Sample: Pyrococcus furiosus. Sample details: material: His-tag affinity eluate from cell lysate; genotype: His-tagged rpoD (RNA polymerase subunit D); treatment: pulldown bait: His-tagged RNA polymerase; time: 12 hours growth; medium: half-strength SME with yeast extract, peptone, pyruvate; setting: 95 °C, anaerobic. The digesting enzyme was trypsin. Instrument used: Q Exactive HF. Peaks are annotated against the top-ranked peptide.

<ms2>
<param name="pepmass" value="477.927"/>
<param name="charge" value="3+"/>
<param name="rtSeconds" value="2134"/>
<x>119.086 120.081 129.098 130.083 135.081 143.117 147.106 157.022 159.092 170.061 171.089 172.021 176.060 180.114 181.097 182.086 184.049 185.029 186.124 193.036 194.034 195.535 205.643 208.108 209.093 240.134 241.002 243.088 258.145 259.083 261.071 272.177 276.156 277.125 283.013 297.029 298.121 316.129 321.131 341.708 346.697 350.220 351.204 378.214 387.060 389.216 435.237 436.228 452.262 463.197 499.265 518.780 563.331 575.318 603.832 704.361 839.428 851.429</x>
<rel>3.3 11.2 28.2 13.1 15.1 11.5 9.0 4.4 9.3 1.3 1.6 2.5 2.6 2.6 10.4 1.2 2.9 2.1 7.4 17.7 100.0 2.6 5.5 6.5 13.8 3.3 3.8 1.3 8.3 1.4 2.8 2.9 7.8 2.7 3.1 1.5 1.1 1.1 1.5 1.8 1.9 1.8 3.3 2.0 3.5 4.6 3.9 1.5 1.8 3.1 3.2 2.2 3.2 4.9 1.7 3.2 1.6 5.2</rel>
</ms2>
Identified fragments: 276.16 is y2 | 575.32 is y4 | 704.36 is y5 | 851.43 is y6 | 518.78 is y8++ | 603.83 is y10++ | 258.15 is y2-H2O | 208.11 is b2-H2O | 209.09 is b2-NH3 | 378.21 is b4-H2O | 435.24 is b5-H2O | 563.33 is b6-H2O | 463.20 is int(FEW) | 120.08 is F immonium | 159.09 is W immonium
Hits: {"QPGLGKFEWIEK": "99%"}
Modified residues: none | Molecular formula: C68H102N16O18 | Calculated mass: 1430.7558 Da | Share of listed intensity explained: 23% | Backbone bonds with an ion: 6 of 11 | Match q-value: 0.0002 | Protein match: DNA-directed RNA polymerase subunit Rpo7 (rpo7, Q8U439) | Location: 167-178 | Protein's organism: Pyrococcus furiosus | Neutral mass: 1430.759 Da